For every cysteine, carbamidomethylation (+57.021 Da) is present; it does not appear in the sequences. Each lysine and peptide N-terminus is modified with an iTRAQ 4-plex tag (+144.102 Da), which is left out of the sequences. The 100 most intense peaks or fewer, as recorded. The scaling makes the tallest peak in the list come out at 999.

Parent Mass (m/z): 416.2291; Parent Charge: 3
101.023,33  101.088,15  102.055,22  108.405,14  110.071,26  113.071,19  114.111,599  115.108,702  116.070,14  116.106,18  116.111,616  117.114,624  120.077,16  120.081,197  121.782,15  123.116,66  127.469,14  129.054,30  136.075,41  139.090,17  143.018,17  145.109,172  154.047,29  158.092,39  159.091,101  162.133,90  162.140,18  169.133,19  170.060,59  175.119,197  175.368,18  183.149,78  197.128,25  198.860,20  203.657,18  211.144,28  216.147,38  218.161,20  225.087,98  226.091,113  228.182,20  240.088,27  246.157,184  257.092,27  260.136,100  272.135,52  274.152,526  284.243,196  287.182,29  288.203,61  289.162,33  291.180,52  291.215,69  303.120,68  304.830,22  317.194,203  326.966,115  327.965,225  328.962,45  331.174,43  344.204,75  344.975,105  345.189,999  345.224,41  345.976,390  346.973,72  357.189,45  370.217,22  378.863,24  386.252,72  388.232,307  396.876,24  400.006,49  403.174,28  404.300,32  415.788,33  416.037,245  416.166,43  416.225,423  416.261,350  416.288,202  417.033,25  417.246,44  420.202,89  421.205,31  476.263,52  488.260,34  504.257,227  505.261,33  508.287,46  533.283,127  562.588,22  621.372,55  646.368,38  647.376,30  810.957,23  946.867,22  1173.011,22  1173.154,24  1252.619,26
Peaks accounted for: 175.119 (y1 +R) | 289.162 (y2 +N) | 420.202 (y3 +M) | 533.283 (y4 +L) | 646.368 (y5 +L) | 260.136 (b1 +D) | 357.189 (b2 +P) | 504.257 (b3 +F) | 158.092 (y1-NH3) | 272.135 (y2-NH3) | 403.174 (y3-NH3) | 476.263 (a3) | 120.081 (F immonium) | 145.109 (cleaved tag) | 114.111 (reporter) | 115.108 (reporter) | 116.106 (reporter) | 116.111 (reporter) | 117.114 (reporter) | 421.205 (y3 isotope) | 505.261 (b3 isotope) | 647.376 (y5 isotope)
Peptide call: DPFPLLMNR (0.99)
Calculated mass: 1245.6662 Da
Mass error: -0.6 ppm
Share of listed intensity explained: 37%
Backbone bonds with an ion: 8 of 8
Source protein: EF-hand domain-containing protein 1 (Efhc1, Q9D9T8)
Measured neutral mass: 1245.665 Da
Residues the ladder does not order: none

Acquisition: Species sampled: Mus musculus. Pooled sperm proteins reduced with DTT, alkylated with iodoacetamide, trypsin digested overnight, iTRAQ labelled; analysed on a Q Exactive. Conditions of this sample: material: sperm; itraq mix: Cmtm4 knockout and wild type. Protease for the digest: trypsin. Instrument | Q Exactive.